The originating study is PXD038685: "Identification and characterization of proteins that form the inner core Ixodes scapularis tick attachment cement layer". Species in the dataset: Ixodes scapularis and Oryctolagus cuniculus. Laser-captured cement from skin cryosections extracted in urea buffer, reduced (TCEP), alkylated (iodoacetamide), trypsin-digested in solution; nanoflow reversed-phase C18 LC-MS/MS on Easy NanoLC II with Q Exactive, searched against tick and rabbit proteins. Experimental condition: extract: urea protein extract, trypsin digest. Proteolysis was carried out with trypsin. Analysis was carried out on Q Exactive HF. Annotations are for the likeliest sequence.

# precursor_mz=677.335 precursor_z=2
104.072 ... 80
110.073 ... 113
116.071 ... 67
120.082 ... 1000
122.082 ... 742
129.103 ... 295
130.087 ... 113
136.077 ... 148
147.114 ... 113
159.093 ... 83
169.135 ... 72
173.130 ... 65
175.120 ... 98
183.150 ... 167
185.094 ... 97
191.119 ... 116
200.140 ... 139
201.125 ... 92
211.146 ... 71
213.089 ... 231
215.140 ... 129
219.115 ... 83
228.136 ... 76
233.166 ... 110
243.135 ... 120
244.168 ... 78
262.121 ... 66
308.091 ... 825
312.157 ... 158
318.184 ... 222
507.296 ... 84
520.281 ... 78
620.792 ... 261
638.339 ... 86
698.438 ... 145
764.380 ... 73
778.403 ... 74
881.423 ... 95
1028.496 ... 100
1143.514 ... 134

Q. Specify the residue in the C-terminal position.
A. Lysine [K].

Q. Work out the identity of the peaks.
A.
147.114	y1 +K
507.296	y4 +FNV
638.339	y5 +M
881.423	y7 +NE
1028.496	y8 +F
1143.514	y9 +D
620.792	y10^2 +P
211.146	b2 +LP
129.103	y1-H2O
130.087	y1-NH3
183.150	a2
120.082	F immonium

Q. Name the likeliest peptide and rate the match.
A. LPDFNEMFNVK
Confidence: 99%
Next best: none close

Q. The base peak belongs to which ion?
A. Ion F immonium is the peak at m/z 120.082: the immonium ion of phenylalanine.